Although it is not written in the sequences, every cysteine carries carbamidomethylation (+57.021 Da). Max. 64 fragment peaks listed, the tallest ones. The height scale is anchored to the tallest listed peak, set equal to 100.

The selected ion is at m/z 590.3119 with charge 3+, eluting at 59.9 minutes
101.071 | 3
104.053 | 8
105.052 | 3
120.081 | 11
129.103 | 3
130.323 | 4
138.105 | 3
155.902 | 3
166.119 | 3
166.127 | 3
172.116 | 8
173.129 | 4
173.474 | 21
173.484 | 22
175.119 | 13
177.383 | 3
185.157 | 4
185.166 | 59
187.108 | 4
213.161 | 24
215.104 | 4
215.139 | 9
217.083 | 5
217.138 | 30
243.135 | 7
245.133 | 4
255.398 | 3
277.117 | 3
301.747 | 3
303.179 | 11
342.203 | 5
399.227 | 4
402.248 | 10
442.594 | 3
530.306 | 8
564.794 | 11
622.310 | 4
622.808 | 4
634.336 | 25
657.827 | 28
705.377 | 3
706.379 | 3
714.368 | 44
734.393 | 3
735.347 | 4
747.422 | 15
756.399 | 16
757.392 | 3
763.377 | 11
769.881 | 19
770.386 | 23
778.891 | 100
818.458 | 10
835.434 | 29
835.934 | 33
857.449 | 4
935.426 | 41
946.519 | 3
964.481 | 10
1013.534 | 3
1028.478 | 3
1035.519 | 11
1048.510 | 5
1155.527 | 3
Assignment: VLELADRDTPEQVAGR
Reliability: near certain, 99%
Next best: none
Mods: none
Formula: C74H125N23O27
Calculated monoisotopic mass: 1767.9115 Da
Error: +1.3 ppm
Share of listed intensity explained: 60%
Cleavages seen: 13 of 15
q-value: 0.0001
Protein: DNA 3'-5' helicase (DVU_0453, Q72EW5)
Protein positions: 258-273
Precursor neutral mass: 1767.914 Da
Stretches of unproven order: P10-E11, A14-G15
Annotated peaks:
  778.89 y14++
  185.17 a2
  714.37 y13++
  835.93 y15++ 13C
  835.43 y15++
  657.83 y12++
  213.16 b2
  770.39 y14-H2O++ 13C
  769.88 y14-H2O++
  756.40 y7
  175.12 y1
  303.18 y3
  564.79 y10++
  402.25 y4
  215.14 LE-CO internal
  530.31 y5
  243.14 LE internal
  217.08 DT internal
  342.20 b3
  622.81 y11++ 13C
  622.31 y11++
  857.45 y8
  399.23 b7++
  101.07 Imm-Q
  1013.53 b9

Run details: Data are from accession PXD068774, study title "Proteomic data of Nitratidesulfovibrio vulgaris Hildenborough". Sample species: Nitratidesulfovibrio vulgaris str. Hildenborough. Sample conditions: strain: Hildenborough DSM 644; material: whole cell pellet; treatment: no sulfamethoxazole; dose: 0 µM; medium: hydrogen, acetate, sulfate; time: day 31, late stationary phase; extract: tryptic digest of crude extract. Protease: trypsin. Instrument: Orbitrap Fusion; fragmentation: HCD.